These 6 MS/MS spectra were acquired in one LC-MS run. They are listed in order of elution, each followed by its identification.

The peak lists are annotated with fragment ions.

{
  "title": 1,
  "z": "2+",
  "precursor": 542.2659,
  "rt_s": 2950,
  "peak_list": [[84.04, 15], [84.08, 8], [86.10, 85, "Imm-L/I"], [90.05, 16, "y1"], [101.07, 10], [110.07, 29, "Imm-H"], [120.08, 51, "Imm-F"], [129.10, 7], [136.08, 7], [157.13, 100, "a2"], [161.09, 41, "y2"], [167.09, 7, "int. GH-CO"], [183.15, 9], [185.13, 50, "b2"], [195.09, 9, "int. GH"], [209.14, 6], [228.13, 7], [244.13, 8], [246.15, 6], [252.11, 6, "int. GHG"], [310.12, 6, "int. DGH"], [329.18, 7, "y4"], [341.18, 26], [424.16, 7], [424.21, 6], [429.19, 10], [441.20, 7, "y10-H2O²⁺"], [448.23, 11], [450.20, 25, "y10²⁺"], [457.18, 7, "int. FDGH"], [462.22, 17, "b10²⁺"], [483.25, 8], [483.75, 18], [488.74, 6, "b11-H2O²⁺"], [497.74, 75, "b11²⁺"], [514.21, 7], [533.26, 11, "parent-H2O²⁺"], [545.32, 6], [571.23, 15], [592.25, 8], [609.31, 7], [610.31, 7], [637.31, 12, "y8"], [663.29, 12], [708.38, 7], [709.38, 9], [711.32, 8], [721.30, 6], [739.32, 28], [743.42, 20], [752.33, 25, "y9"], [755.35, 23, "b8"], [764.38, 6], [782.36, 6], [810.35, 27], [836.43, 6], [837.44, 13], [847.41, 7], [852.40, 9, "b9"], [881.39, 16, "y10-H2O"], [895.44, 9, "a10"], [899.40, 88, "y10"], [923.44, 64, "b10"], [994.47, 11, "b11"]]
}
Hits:
1. ALFDGHGGPAAA, very strong
PTMs: none

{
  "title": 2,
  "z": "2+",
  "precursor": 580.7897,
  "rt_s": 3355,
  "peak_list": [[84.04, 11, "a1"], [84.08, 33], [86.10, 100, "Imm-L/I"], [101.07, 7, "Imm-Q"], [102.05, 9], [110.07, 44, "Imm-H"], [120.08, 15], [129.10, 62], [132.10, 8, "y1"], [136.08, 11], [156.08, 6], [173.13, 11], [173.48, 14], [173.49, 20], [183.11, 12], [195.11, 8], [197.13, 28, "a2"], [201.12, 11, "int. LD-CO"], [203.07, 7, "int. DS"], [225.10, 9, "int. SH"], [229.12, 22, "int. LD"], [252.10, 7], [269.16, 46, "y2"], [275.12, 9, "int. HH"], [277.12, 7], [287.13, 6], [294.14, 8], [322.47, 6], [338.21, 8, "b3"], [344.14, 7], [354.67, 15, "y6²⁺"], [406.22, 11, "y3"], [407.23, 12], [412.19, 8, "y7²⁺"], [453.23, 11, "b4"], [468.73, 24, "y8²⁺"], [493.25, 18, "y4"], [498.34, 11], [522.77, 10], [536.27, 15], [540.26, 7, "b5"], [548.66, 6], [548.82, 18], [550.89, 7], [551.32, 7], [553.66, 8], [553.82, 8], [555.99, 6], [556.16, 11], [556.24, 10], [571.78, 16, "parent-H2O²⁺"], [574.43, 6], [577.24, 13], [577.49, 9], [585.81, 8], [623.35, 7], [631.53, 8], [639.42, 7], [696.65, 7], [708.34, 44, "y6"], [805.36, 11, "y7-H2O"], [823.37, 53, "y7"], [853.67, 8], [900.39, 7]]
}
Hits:
1. (pyro)-QLLDSQSHHL, very strong
PTMs: cyclisation to pyroglutamate on the N-terminus

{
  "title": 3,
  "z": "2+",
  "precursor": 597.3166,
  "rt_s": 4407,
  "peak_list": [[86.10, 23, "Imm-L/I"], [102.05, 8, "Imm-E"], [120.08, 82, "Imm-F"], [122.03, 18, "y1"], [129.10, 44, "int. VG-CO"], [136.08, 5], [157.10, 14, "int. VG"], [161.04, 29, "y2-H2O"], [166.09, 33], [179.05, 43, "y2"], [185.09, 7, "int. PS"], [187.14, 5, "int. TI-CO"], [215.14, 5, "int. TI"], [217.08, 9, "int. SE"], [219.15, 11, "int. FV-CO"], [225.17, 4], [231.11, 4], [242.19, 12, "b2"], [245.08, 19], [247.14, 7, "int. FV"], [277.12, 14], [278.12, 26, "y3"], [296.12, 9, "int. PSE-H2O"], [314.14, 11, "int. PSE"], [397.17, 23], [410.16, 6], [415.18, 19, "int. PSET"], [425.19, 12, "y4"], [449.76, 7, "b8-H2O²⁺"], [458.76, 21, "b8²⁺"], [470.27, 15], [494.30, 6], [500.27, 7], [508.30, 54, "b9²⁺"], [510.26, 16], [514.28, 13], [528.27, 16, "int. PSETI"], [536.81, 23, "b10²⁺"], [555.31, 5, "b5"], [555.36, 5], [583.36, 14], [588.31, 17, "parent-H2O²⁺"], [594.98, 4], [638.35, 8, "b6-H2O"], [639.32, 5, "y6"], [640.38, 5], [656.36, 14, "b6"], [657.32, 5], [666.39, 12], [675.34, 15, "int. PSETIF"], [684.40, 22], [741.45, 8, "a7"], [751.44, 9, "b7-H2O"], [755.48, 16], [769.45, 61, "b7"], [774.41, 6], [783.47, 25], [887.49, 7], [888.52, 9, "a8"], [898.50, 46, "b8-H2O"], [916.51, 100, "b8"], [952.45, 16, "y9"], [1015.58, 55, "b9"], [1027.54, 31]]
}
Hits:
1. KLPSETIFVGC, very strong
PTMs: none

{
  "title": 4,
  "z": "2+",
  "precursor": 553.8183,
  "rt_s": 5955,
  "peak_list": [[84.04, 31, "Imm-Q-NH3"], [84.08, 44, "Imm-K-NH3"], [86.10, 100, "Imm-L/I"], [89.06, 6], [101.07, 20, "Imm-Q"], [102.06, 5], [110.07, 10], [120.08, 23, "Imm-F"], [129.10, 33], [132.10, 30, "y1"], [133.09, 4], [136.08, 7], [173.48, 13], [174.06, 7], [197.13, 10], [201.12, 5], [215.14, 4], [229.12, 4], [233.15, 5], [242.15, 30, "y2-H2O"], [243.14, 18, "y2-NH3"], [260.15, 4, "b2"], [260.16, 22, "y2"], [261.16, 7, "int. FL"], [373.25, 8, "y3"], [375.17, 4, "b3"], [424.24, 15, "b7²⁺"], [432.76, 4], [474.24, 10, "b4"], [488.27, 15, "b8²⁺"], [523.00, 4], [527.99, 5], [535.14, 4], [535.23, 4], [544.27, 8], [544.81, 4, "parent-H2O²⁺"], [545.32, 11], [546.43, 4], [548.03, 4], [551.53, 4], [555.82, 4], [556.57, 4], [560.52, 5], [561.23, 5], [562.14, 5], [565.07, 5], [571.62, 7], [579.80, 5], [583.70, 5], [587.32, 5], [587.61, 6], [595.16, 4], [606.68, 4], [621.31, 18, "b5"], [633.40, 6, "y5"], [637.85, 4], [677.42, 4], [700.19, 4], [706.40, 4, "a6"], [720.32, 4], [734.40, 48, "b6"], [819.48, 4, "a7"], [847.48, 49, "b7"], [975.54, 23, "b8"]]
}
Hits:
1. KMDVFLLQL, very strong
PTMs: none

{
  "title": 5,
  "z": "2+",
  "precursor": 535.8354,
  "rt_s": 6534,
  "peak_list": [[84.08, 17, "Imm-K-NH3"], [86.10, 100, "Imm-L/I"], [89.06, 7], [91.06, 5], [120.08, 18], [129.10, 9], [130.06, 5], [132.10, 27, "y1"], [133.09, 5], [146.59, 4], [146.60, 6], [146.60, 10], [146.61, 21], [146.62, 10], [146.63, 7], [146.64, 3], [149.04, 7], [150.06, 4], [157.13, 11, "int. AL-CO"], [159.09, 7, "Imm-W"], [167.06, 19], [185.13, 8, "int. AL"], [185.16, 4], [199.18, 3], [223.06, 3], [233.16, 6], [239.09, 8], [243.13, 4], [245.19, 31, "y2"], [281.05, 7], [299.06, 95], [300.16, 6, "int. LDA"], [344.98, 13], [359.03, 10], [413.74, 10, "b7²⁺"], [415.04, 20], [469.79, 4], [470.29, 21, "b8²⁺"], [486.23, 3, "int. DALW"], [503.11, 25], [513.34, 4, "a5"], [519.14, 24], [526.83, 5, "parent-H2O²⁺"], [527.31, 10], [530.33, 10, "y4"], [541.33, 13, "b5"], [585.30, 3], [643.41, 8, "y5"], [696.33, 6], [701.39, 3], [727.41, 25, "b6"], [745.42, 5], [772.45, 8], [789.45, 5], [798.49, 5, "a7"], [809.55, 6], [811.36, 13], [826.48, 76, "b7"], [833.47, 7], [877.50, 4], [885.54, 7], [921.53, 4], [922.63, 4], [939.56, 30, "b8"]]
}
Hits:
1. KLDALWVLL, very strong
PTMs: none

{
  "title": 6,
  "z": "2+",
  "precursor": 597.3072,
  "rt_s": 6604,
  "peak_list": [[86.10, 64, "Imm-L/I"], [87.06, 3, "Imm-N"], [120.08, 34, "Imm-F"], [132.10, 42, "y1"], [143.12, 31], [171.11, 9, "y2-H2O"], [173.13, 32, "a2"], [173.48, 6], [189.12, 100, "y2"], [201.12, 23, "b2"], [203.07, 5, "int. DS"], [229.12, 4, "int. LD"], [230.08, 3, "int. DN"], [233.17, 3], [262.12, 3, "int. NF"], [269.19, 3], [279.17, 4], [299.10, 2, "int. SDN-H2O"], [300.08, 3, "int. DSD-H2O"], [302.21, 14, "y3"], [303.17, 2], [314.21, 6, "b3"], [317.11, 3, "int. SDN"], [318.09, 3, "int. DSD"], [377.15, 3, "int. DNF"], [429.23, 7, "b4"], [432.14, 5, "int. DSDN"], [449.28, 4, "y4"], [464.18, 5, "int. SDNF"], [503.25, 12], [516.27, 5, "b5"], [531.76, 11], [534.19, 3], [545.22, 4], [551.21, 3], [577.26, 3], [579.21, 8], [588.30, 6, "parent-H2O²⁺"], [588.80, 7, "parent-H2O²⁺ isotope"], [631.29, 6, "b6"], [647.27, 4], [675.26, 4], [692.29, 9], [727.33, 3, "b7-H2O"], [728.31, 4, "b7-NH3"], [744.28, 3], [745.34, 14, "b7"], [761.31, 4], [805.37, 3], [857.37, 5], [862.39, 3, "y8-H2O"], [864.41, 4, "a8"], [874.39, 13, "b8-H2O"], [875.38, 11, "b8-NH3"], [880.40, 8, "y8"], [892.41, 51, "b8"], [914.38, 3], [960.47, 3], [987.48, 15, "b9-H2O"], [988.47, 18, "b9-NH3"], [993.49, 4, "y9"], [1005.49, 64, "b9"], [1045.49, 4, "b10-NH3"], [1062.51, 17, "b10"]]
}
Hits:
1. SLLDSDNFIGL, very strong
PTMs: none

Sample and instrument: Sample source (organism): Homo sapiens. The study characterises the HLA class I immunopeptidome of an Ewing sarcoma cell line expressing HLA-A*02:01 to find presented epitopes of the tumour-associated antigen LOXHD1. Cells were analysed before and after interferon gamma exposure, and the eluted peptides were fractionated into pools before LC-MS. Conditions of this sample: run type: fraction series; strain: SK-N-MC expressing HLA-A*02:01; material: cells; health: Ewing sarcoma; treatment: interferon gamma; dose: 100 IU/mL; time: 24 h; extract: HLA class I peptides (bb7.2 immunoprecipitation); fraction: 5. No protease step here; the peptides were measured undigested. MS2 spectra: HCD, acquired on Orbitrap Fusion.